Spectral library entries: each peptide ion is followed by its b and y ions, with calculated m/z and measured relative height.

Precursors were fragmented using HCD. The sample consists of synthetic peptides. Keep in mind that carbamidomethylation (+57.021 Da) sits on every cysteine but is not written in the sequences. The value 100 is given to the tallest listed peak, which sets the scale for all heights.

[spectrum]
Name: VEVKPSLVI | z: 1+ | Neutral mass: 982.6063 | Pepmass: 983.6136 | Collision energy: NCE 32
ProductMz, height (%), Ion
229.12, 100, b2
231.17, 3, y2
328.19, 35, b3
344.25, 3, y3
456.28, 9, b4
528.34, 72, y5
553.33, 20, b5
640.37, 7, b6
656.43, 33, y6
753.45, 33, b7
755.50, 16, y7
852.52, 35, b8

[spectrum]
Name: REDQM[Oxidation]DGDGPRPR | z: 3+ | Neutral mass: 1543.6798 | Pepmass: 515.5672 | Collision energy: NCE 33
ProductMz, height (%), Ion
175.12, 2, y1
272.17, 3, y2
291.68, 100, y5(2+)
377.70, 36, y7(2+)
401.18, 9, b3
529.24, 4, b4
572.76, 4, y10(2+)
582.35, 1, y5
694.80, 2, y12(2+)
791.30, 4, b6
963.35, 11, b8

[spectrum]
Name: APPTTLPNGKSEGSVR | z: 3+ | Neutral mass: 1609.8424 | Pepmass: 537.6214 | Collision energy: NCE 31
ProductMz, height (%), Ion
169.10, 23, b2
175.12, 6, y1
410.22, 1, y8(2+)
418.24, 6, y4
467.24, 2, y9(2+)
515.77, 28, y10(2+)
547.28, 3, y5
572.31, 8, y11(2+)
622.83, 8, y12(2+)
634.32, 16, y6
669.34, 3, b14(2+)
673.36, 15, y13(2+)
721.88, 100, y14(2+)
762.41, 1, y7
770.41, 3, y15(2+)
819.43, 4, y8
933.47, 3, y9
1030.53, 41, y10
1143.61, 2, y11
1244.66, 2, y12

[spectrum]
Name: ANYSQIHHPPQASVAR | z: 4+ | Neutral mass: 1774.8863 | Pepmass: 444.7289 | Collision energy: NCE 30
ProductMz, height (%), Ion
175.12, 34, y1
186.09, 26, b2
246.16, 25, y2
345.22, 21, y3
364.71, 18, y7(2+)
413.23, 84, y8(2+)
432.26, 38, y4
476.59, 14, y13(3+)
481.76, 23, y9(2+)
503.29, 45, y5
530.94, 5, y14(3+)
550.29, 23, y10(2+)
631.35, 8, y6
670.86, 12, y12(2+)
714.38, 33, y13(2+)
728.40, 23, y7
825.46, 100, y8
962.52, 13, y9

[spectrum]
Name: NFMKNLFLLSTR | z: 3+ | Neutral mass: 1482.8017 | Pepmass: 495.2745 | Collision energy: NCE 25
ProductMz, height (%), Ion
175.12, 4, y1
238.65, 8, y4(2+)
262.12, 11, b2
276.17, 6, y2
295.19, 4, y5(2+)
363.20, 59, y3
374.69, 3, b6(2+)
393.16, 3, b3
448.23, 6, b7(2+)
476.28, 100, y4
521.25, 1, b4
546.33, 5, y9(2+)
589.37, 79, y5
611.85, 24, y10(2+)
635.30, 7, b5
685.39, 4, y11(2+)
736.44, 12, y6
748.38, 33, b6
895.45, 22, b7
963.56, 7, y8
1008.53, 9, b8

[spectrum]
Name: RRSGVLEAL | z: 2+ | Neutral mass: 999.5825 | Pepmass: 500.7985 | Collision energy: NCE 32
ProductMz, height (%), Ion
132.10, 38, y1
203.14, 24, y2
229.14, 6, b4(2+)
278.67, 11, b5(2+)
313.21, 4, b2
332.18, 1, y3
335.21, 19, b6(2+)
399.73, 100, b7(2+)
400.24, 53, b3
435.25, 18, b8(2+)
445.27, 18, y4
457.26, 2, b4

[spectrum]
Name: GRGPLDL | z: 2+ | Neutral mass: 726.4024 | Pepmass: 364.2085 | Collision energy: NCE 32
ProductMz, height (%), Ion
132.10, 59, y1
214.13, 15, b2
241.15, 1, b5(2+)
247.13, 24, y2
271.15, 18, b3
298.66, 1, b6(2+)
368.20, 5, b4
481.29, 44, b5
596.32, 100, b6

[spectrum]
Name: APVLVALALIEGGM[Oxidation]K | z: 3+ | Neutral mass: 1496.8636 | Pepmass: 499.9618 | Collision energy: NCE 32
ProductMz, height (%), Ion
147.11, 9, y1
169.10, 8, b2
268.17, 7, b3
325.66, 10, y6(2+)
381.25, 16, b4
408.19, 70, y4
480.32, 33, b5
537.23, 100, y5
551.36, 68, b6
650.32, 88, y6
664.44, 83, b7
735.48, 76, b8
763.40, 31, y7
834.44, 6, y8
848.56, 20, b9

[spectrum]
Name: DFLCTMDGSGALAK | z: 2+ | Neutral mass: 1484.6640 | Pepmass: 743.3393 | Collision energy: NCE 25
ProductMz, height (%), Ion
147.11, 8, y1
218.15, 14, y2
263.10, 95, b2
331.23, 8, y3
376.19, 44, b3
402.27, 2, y4
459.29, 9, y5
536.22, 10, b4
546.32, 2, y6
555.75, 30, y11(2+)
603.35, 23, y7
612.29, 37, y12(2+)
637.27, 6, b5
685.83, 1, y13(2+)
718.37, 47, y8
768.31, 3, b6
849.41, 52, y9
883.33, 2, b7
950.46, 100, y10
1110.49, 94, y11
1155.44, 1, b11
1223.58, 18, y12

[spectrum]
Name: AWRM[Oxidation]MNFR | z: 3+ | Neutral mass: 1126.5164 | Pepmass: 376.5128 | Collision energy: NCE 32
ProductMz, height (%), Ion
175.12, 100, y1
207.62, 11, b3(2+)
258.12, 11, b2
281.13, 7, b4(2+)
322.19, 78, y2
414.22, 26, b3
435.71, 44, y6(2+)
436.23, 70, y3
528.75, 33, y7(2+)
561.26, 11, b4
567.27, 33, y4
714.31, 7, y5

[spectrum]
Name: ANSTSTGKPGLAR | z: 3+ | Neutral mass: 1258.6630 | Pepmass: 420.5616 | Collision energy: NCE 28
ProductMz, height (%), Ion
175.12, 5, y1
186.09, 31, b2
246.16, 2, y2
257.16, 24, y5(2+)
273.12, 5, b3
321.21, 3, y6(2+)
349.72, 7, y7(2+)
359.24, 2, y3
400.24, 18, y8(2+)
416.26, 8, y4
443.76, 78, y9(2+)
494.28, 36, y10(2+)
513.31, 100, y5
537.80, 95, y11(2+)
594.82, 21, y12(2+)
641.41, 3, y6
698.43, 15, y7
799.48, 7, y8
886.51, 8, y9

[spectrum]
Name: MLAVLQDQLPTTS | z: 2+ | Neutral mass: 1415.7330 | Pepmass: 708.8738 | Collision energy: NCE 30
ProductMz, height (%), Ion
104.05, 2, immonium M
106.05, 3, y1
207.10, 35, y2
245.13, 31, b2
308.15, 5, y3
316.17, 51, b3
405.20, 100, y4
415.24, 27, b4
518.28, 9, y5
528.32, 11, b5
656.38, 9, b6
761.37, 1, y7
771.41, 9, b7
899.47, 18, b8
1002.51, 2, y9
1012.55, 20, b9
1210.65, 1, b11